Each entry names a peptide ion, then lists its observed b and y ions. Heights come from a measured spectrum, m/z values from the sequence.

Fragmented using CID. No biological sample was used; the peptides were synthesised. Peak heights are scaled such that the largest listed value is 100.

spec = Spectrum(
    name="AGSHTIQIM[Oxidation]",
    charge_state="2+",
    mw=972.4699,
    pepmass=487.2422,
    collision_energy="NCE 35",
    productMz=[166.053, 279.137, 348.177, 353.157, 404.719, 407.196, 423.213, 451.724, 454.204, 520.280, 567.289, 621.328, 695.347, 808.431, 845.419],
    abundance=[45, 65, 2, 5, 8, 16, 2, 4, 6, 4, 21, 4, 70, 100, 9],
    ann=["y1", "y2", "b7²⁺", "b4", "b8²⁺", "y3", "y7²⁺", "y8²⁺", "b5", "y4", "b6", "y5", "b7", "b8", "y7"]
)

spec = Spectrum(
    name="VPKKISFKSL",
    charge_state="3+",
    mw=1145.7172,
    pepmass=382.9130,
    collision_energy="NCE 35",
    productMz=[197.128, 219.134, 283.705, 347.229, 453.318, 464.803, 475.805, 494.297, 508.319, 524.332, 581.329, 694.413, 822.508],
    abundance=[2, 1, 2, 2, 2, 5, 8, 2, 2, 100, 3, 1, 2],
    ann=["b2", "y2", "b5²⁺", "y3", "b4", "b8²⁺", "y8²⁺", "y4", "b9²⁺", "y9²⁺", "y5", "y6", "y7"]
)

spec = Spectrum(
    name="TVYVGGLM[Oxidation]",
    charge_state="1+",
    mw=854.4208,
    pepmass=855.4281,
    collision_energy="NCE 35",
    productMz=[279.137, 336.159, 364.187, 393.180, 463.255, 492.249, 520.277, 577.298, 655.312, 690.382],
    abundance=[5, 8, 5, 36, 3, 44, 6, 6, 100, 51],
    ann=["y2", "y3", "b3", "y4", "b4", "y5", "b5", "b6", "y6", "b7"]
)

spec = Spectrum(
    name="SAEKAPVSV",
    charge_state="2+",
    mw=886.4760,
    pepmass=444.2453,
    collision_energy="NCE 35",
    productMz=[159.076, 205.118, 288.119, 342.190, 365.211, 385.706, 401.239, 416.214, 472.277, 487.251, 584.304, 600.372, 683.372, 729.414, 770.404],
    abundance=[27, 57, 7, 2, 5, 30, 22, 9, 13, 18, 2, 17, 100, 63, 41],
    ann=["b2", "y2", "b3", "b7²⁺", "y7²⁺", "b8²⁺", "y4", "b4", "y5", "b5", "b6", "y6", "b7", "y7", "b8"]
)

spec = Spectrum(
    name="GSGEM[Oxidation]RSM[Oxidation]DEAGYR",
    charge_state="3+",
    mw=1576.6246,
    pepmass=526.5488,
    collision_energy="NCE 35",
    productMz=[331.125, 338.182, 395.204, 429.177, 434.668, 466.241, 472.693, 478.160, 492.181, 550.743, 556.703, 592.221, 595.283, 624.261, 634.261, 688.782, 702.264, 710.310, 717.293, 857.346],
    abundance=[6, 4, 26, 2, 7, 48, 13, 2, 13, 15, 9, 9, 19, 70, 4, 26, 4, 26, 100, 2],
    ann=["b4", "y2", "y3", "y7²⁺", "b8²⁺", "y4", "y8²⁺", "b5", "b9²⁺", "y9²⁺", "b10²⁺", "b11²⁺", "y5", "y10²⁺", "b6", "y11²⁺", "b13²⁺", "y6", "y12²⁺", "y7"]
)

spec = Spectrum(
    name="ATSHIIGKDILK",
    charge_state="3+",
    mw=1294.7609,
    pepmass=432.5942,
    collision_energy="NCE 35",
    productMz=[147.113, 173.092, 260.197, 337.216, 373.281, 393.758, 397.183, 404.737, 450.300, 462.251, 488.308, 510.267, 518.793, 562.345, 575.335, 612.869, 623.351, 673.424, 680.373, 786.508, 899.592],
    abundance=[3, 8, 1, 3, 7, 4, 4, 3, 3, 9, 5, 7, 12, 100, 8, 30, 4, 8, 1, 4, 3],
    ann=["y1", "b2", "y2", "y6²⁺", "y3", "y7²⁺", "b4", "b8²⁺", "y8²⁺", "b9²⁺", "y4", "b5", "b10²⁺", "y10²⁺", "b11²⁺", "y11²⁺", "b6", "y6", "b7", "y7", "y8"]
)

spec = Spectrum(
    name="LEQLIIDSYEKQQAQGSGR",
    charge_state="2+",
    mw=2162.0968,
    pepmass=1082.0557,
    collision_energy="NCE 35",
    productMz=[319.172, 371.193, 376.194, 484.277, 504.252, 575.290, 597.361, 669.823, 703.348, 710.445, 727.337, 783.879, 825.472, 830.433, 831.407, 840.421, 894.462, 896.963, 912.504, 922.973, 959.502, 960.992, 966.489, 1025.514, 1088.544, 1204.610, 1251.608, 1332.705, 1338.640, 1453.667, 1460.763, 1566.751, 1588.822, 1659.859, 1679.835, 1787.917, 1792.919],
    abundance=[2, 14, 11, 23, 8, 15, 22, 7, 27, 10, 3, 7, 10, 2, 42, 12, 3, 13, 4, 6, 49, 38, 3, 4, 11, 6, 20, 3, 100, 66, 13, 57, 7, 5, 14, 4, 3],
    ann=["y3", "b3", "y4", "b4", "y5", "y6", "b5", "y12²⁺", "y7", "b6", "y13²⁺", "y14²⁺", "b7", "b14²⁺", "y8", "y15²⁺", "b15²⁺", "y16²⁺", "b8", "b16²⁺", "y9", "y17²⁺", "b17²⁺", "y18²⁺", "y10", "b10", "y11", "b11", "y12", "y13", "b12", "y14", "b13", "b14", "y15", "b15", "y16"]
)

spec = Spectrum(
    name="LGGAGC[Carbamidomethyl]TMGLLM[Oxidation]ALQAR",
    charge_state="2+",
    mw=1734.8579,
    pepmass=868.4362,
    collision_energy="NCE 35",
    productMz=[246.156, 299.171, 356.193, 374.215, 487.299, 494.784, 516.224, 558.336, 560.304, 610.828, 617.271, 690.843, 705.371, 719.354, 748.312, 754.873, 783.383, 805.333, 811.894, 818.455, 918.417, 931.539, 988.561, 1031.501, 1119.601, 1178.537, 1220.649, 1249.574, 1362.658, 1380.680, 1437.701, 1490.716, 1561.754],
    abundance=[3, 2, 6, 28, 21, 2, 6, 35, 2, 1, 7, 2, 51, 10, 29, 16, 19, 16, 10, 72, 15, 24, 100, 17, 45, 13, 38, 11, 25, 10, 13, 12, 11],
    ann=["y2", "b4", "b5", "y3", "y4", "y9²⁺", "b6", "y5", "y10²⁺", "y11²⁺", "b7", "y12²⁺", "y6", "y13²⁺", "b8", "y14²⁺", "y15²⁺", "b9", "y16²⁺", "y7", "b10", "y8", "y9", "b11", "y10", "b12", "y11", "b13", "b14", "y12", "y13", "b15", "b16"]
)

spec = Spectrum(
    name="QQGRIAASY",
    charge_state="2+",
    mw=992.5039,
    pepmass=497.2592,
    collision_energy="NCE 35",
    productMz=[182.081, 257.124, 269.113, 340.150, 363.206, 406.722, 411.187, 433.230, 470.247, 524.271, 583.331, 654.368, 680.373, 725.405, 737.394, 812.437],
    abundance=[57, 7, 100, 29, 7, 42, 8, 3, 8, 7, 4, 12, 1, 24, 28, 7],
    ann=["y1", "b2", "y2", "y3", "b7²⁺", "b8²⁺", "y4", "y8²⁺", "b4", "y5", "b5", "b6", "y6", "b7", "y7", "b8"]
)

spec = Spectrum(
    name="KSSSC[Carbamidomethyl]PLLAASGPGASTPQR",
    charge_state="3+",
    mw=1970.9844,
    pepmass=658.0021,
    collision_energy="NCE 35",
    productMz=[275.618, 303.178, 324.145, 330.177, 380.687, 390.198, 400.230, 407.214, 435.725, 437.229, 472.747, 479.241, 501.278, 508.266, 514.760, 550.229, 551.782, 580.292, 588.310, 606.820, 628.819, 647.282, 659.347, 692.848, 716.369, 736.364, 760.366, 786.888, 791.904, 813.421, 835.414, 870.443, 873.450, 878.936, 899.444, 922.452, 944.487, 957.475, 1015.524, 1028.512, 1099.549, 1102.556, 1159.578],
    abundance=[4, 4, 6, 2, 2, 4, 46, 98, 35, 6, 9, 15, 59, 44, 17, 17, 44, 37, 57, 6, 11, 56, 2, 69, 15, 87, 9, 57, 7, 100, 6, 26, 11, 4, 7, 4, 9, 19, 15, 4, 4, 13, 28],
    ann=["b5²⁺", "y2", "b6²⁺", "y6²⁺", "b7²⁺", "b4", "y3", "y8²⁺", "y9²⁺", "b8²⁺", "b9²⁺", "y10²⁺", "y4", "b10²⁺", "y11²⁺", "b5", "b11²⁺", "b12²⁺", "y5", "y13²⁺", "b13²⁺", "b6", "y6", "b15²⁺", "y7", "b16²⁺", "b7", "b17²⁺", "y16²⁺", "y8", "b18²⁺", "y9", "b8", "y18²⁺", "b19²⁺", "y19²⁺", "b9", "y10", "b10", "y11", "y12", "b11", "b12"]
)

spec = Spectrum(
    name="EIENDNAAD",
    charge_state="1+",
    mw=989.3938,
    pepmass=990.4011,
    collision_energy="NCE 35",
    productMz=[372.177, 390.162, 486.219, 601.246, 619.232, 715.289, 748.274, 786.326, 857.364, 861.358],
    abundance=[1, 3, 8, 12, 12, 13, 27, 67, 100, 1],
    ann=["b3", "y4", "b4", "b5", "y6", "b6", "y7", "b7", "b8", "y8"]
)